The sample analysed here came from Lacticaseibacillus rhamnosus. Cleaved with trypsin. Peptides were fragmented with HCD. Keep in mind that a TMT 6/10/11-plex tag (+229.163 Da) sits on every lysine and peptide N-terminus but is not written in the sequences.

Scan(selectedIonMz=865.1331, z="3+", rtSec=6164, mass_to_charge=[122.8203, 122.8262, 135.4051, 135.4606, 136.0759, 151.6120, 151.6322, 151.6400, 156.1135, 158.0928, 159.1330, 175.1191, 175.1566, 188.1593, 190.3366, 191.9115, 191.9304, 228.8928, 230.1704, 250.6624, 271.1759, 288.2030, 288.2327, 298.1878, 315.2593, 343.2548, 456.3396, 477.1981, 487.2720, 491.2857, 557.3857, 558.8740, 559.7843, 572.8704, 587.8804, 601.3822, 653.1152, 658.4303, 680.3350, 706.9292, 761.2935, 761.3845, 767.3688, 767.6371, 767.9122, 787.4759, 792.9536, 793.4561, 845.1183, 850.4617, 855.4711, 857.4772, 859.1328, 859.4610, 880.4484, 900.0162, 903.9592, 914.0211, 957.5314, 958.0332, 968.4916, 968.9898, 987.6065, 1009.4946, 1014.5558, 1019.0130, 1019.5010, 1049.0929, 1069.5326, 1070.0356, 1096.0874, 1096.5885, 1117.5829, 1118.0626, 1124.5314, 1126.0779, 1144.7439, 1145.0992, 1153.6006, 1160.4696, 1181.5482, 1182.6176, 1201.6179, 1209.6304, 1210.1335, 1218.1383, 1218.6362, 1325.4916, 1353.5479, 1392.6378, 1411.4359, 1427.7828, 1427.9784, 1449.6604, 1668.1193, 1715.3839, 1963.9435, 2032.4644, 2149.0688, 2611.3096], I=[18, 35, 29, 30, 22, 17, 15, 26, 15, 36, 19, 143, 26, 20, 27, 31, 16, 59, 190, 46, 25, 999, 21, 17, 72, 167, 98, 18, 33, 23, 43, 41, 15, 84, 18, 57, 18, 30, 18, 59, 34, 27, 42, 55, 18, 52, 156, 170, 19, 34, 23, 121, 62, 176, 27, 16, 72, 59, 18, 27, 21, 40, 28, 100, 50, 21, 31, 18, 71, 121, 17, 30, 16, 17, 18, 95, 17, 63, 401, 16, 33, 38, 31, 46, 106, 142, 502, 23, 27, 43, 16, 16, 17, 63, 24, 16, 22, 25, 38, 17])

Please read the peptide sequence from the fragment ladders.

Precursor: m/z 865.1331; charge: 3+; neutral mass: 2592.377 Da.

y series, C-terminal residue first, counted from water plus a proton (19.018):
y1 175.1191: +156.1013 = R
y2 288.2030: +113.0839 = L/I
y? 680.3350: +392.1320 = an unresolved gap
y? 767.3688: +87.0338 = S
y? 880.4484: +113.0796 = L/I
y? 1009.4946: +129.0462 = E
y? 1124.5314: +115.0368 = D
y? 1181.5482: +57.0168 = G
y? 1392.6378: +211.0896 = a gap consistent with N + P
y? 1449.6604: +57.0226 = G
End of the y ladder to MH+: 1143.72 = an unresolved gap

The b-ion series, read from the N-terminus, with a start of 1.007 (one proton):
b1 343.2548: +342.2475 = L/I with the terminal +229.16
b2 456.3396: +113.0848 = L/I
b3 557.3857: +101.0461 = T
b4 658.4303: +101.0446 = T
b5 787.4759: +129.0456 = E
b6 1144.7439: +357.2680 = K(+229.16)

Putting the steps together: LLTTEKG[gap 211.0896]GDELS[gap 392.1320]LR. This is not a full sequence. I and L are not distinguished.

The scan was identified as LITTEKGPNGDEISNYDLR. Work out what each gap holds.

211.0896 Da is PN, whose residues add up to 211.096.
392.1320 Da is NYD, whose residues add up to 392.133.
The peptide's calculated mass is 2592.380 Da.

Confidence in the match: 99%
Assigned peaks:
- Y immonium, 136.0759
- y1-NH3, 158.0928
- y1, 175.1191
- cleaved tag, 230.1704
- y2-NH3, 271.1759
- y2, 288.2030
- a1, 315.2593
- b1, 343.2548
- b2, 456.3396
- b3, 557.3857
- b6^2, 572.8704
- b7^2, 601.3822
- b4, 658.4303
- y5, 680.3350
- b9^2, 706.9292
- y6, 767.3688
- b5, 787.4759
- b11^2, 792.9536
- b11^2+i, 793.4561
- b12^2, 857.4772
- prec-H2O^3, 859.1328
- prec-NH3^3, 859.4610
- y7, 880.4484
- y14^2, 903.9592
- b13^2, 914.0211
- b14^2, 957.5314
- b14^2+i, 958.0332
- y15^2, 968.4916
- y15^2+i, 968.9898
- y8, 1009.4946
- b15^2, 1014.5558
- y16^2, 1019.0130
- y17^2, 1069.5326
- y17^2+i, 1070.0356
- b16^2, 1096.0874
- b16^2+i, 1096.5885
- y9, 1124.5314
- y18^2, 1126.0779
- b6, 1144.7439
- b17^2, 1153.6006
- y10, 1181.5482
- b18-NH3^2, 1201.6179
- b18^2, 1210.1335
- y12, 1392.6378
- y13, 1449.6604